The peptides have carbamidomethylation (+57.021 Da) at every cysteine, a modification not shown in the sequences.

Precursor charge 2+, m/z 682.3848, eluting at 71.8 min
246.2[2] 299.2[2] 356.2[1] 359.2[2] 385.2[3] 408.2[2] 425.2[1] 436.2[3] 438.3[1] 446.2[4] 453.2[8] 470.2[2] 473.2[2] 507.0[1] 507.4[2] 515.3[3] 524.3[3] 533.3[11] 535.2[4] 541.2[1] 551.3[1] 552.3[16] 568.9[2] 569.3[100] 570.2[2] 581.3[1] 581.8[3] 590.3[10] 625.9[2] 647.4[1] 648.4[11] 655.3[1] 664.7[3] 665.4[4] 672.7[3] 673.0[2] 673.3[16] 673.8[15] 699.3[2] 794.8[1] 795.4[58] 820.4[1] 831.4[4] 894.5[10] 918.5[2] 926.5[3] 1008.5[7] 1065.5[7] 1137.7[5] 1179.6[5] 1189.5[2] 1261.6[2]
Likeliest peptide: LLPGGPGEVAGLQR 0.95
Elemental formula: C60H102N18O18
Calculated mass: 1362.7619 Da
Mass error: -5.1 ppm
Intensity explained: 36%
Bond coverage: 3 of 13
Observed mass: 1362.755 Da
Order taken from the database: P3-G5, G7-R14
Identified fragments: {"926.5": "y9", "1137.7": "y12", "569.3": "y12(2+)", "535.2": "b6", "507.4": "a6", "673.3": "p-H2O(2+)"}

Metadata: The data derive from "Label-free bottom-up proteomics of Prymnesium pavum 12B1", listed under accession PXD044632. The origin of the sample is Prymnesium parvum. Recorded for this sample: strain: 12B1; material: lyophilized cell pellet; extract: tryptic peptides (urea/SDS lysate). Peptides were produced with trypsin as the protease. Setup: Orbitrap Fusion, CID. Fragment masses are of low resolution, good to about 0.5 m/z.